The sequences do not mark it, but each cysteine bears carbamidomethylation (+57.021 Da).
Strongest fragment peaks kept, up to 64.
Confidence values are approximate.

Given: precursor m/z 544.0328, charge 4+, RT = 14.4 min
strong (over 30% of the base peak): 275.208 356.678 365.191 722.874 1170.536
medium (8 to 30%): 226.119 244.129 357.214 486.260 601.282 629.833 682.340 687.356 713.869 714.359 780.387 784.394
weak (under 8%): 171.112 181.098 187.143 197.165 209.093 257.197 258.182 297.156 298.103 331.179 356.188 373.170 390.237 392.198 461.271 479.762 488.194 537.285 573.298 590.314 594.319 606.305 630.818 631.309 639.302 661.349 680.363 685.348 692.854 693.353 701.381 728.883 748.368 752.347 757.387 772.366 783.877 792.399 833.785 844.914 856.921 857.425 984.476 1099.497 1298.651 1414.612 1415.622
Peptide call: KLDKEN(+0.98)AIDRAEQAEADKK
Certainty: 50%
Alternatives: KLDKEN(+0.98)ALDRAEQAEADKK, probability 50%
I/L variants: identical fragment masses.
Matched peaks, taking the likeliest candidate: y2 +KK (275.208) | y3 +D (390.237) | y4 +A (461.271) | y5 +E (590.314) | y6 +A (661.349) | y6++ (331.179) | y10++ (573.298) | y11++ +D (630.818) | y12++ +I (687.356) | y13++ +A (722.874) | y14++ +N(+0.98) (780.387) | y15++ +E (844.914) | y16+++ +K (606.305) | y18+++ +LD (682.340) | b3 +KLD (357.214) | b6++ +KEN(+0.98) (365.191) | b12++ (692.854) | b14++ +QA (792.399) | b15++ +E (856.921) | y2-H2O (257.197) | y2-NH3 (258.182) | y13-H2O++ (713.869) | y13-NH3++ (714.359) | b6-H2O++ (356.188) | b6-NH3++ (356.678) | b7-NH3++ (392.198) | b13-NH3++ (748.368) | internal DK (244.129) | internal DKE (373.170) | internal DKEN(+0.98) (488.194) | b12++ iso1 (693.353) | b15++ iso1 (857.425)

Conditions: Taxonomy: Homo sapiens. Experimental condition: material: saphenous vein tissue; clinical group: normal saphenous vein; extract: 0.5 M NaCl extract. Fragmentation was done with HCD.